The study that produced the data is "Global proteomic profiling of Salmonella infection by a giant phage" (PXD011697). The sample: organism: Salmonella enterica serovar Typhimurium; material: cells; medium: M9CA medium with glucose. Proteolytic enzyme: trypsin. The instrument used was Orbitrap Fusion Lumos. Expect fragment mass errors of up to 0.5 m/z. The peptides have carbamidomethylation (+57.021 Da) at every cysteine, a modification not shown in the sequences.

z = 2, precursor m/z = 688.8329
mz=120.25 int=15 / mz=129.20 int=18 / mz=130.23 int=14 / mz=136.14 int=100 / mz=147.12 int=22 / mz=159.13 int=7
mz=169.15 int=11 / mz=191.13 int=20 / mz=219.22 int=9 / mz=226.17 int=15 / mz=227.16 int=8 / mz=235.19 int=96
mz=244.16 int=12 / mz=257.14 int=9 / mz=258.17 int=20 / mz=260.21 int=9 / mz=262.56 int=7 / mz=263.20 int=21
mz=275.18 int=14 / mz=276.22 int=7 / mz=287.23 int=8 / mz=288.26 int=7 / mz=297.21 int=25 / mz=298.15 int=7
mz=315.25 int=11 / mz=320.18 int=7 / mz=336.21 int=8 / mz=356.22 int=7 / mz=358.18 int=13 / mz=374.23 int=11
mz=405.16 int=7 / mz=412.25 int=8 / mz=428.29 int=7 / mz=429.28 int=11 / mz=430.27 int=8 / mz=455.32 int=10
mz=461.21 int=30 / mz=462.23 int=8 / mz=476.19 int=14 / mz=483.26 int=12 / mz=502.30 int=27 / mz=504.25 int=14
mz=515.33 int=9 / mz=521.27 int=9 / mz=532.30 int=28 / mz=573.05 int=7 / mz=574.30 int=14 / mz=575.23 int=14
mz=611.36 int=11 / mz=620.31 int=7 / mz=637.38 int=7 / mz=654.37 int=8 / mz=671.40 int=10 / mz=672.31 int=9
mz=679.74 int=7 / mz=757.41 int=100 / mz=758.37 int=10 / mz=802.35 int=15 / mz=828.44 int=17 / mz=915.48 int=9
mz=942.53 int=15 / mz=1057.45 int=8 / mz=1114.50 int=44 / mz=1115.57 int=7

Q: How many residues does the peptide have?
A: The peptide is 12 residues long.

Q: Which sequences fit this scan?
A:
* VYGDNAPQAWQK, probability 99%

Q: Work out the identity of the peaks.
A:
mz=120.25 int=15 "none" / mz=129.20 int=18 "none" / mz=130.23 int=14 "none" / mz=136.14 int=100 "imm(Y)" / mz=147.12 int=22 "y1" / mz=159.13 int=7 "imm(W)"
mz=169.15 int=11 "none" / mz=191.13 int=20 "none" / mz=219.22 int=9 "none" / mz=226.17 int=15 "none" / mz=227.16 int=8 "none" / mz=235.19 int=96 "a2"
mz=244.16 int=12 "none" / mz=257.14 int=9 "y2-H2O" / mz=258.17 int=20 "y2-NH3" / mz=260.21 int=9 "none" / mz=262.56 int=7 "none" / mz=263.20 int=21 "b2"
mz=275.18 int=14 "y2" / mz=276.22 int=7 "none" / mz=287.23 int=8 "none" / mz=288.26 int=7 "none" / mz=297.21 int=25 "none" / mz=298.15 int=7 "none"
mz=315.25 int=11 "none" / mz=320.18 int=7 "b3" / mz=336.21 int=8 "none" / mz=356.22 int=7 "none" / mz=358.18 int=13 "none" / mz=374.23 int=11 "none"
mz=405.16 int=7 "none" / mz=412.25 int=8 "none" / mz=428.29 int=7 "none" / mz=429.28 int=11 "none" / mz=430.27 int=8 "none" / mz=455.32 int=10 "none"
mz=461.21 int=30 "y3" / mz=462.23 int=8 "y3 isotope" / mz=476.19 int=14 "none" / mz=483.26 int=12 "none" / mz=502.30 int=27 "none" / mz=504.25 int=14 "none"
mz=515.33 int=9 "y4-NH3" / mz=521.27 int=9 "a5" / mz=532.30 int=28 "y4" / mz=573.05 int=7 "none" / mz=574.30 int=14 "none" / mz=575.23 int=14 "none"
mz=611.36 int=11 "none" / mz=620.31 int=7 "b6" / mz=637.38 int=7 "none" / mz=654.37 int=8 "none" / mz=671.40 int=10 "none" / mz=672.31 int=9 "none"
mz=679.74 int=7 "parent-H2O^2" / mz=757.41 int=100 "y6" / mz=758.37 int=10 "y6 isotope" / mz=802.35 int=15 "none" / mz=828.44 int=17 "y7" / mz=915.48 int=9 "none"
mz=942.53 int=15 "y8" / mz=1057.45 int=8 "y9" / mz=1114.50 int=44 "y10" / mz=1115.57 int=7 "y10 isotope"

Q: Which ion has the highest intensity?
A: Identity of m/z 136.14: imm(Y) - the immonium ion of tyrosine.

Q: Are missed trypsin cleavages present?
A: No missed sites.